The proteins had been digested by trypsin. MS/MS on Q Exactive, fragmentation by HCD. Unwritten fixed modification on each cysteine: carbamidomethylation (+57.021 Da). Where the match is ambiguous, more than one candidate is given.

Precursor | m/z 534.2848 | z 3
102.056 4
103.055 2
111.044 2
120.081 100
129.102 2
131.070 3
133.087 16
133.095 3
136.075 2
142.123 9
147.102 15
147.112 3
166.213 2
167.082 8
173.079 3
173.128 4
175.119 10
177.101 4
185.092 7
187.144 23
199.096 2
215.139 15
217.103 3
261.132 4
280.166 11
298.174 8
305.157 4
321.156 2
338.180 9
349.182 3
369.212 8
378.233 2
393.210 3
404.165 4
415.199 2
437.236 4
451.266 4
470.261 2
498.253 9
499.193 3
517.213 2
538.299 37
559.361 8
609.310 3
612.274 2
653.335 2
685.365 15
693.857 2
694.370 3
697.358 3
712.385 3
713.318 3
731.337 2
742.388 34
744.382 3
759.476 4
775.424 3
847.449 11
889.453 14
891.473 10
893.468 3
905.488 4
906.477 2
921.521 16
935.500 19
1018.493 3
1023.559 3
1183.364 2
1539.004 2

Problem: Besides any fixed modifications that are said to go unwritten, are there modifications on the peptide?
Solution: No reportable modification.

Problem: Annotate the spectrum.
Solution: 175.12 [y1], 338.18 [y2], 451.27 [y3], 538.30 [y4], 685.37 [y5], 742.39 [y6], 889.45 [y7], 1018.49 [y8], 693.86 [y12^2], 744.38 [y13^2], 215.14 [b2], 712.39 [b7], 321.16 [y2-NH3], 694.37 [b7-H2O], 187.14 [a2], 167.08 [int. PS-H2O], 185.09 [int. PS], 280.17 [int. PSL-H2O], 298.17 [int. PSL], 369.21 [int. PSLA], 498.25 [int. PSLAE], 102.06 [immonium E], 120.08 [immonium F], 136.08 [immonium Y]

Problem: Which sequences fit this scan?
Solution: ITPSLAEFGFSLYR
Probability: 0.99
Next best: none

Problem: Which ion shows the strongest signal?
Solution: The ion immonium F accounts for m/z 120.081: the immonium ion of phenylalanine.

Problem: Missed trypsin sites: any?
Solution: None present.

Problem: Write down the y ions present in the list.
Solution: y1, y2, y3, y4, y5, y6, y7, y8, y12 and y13.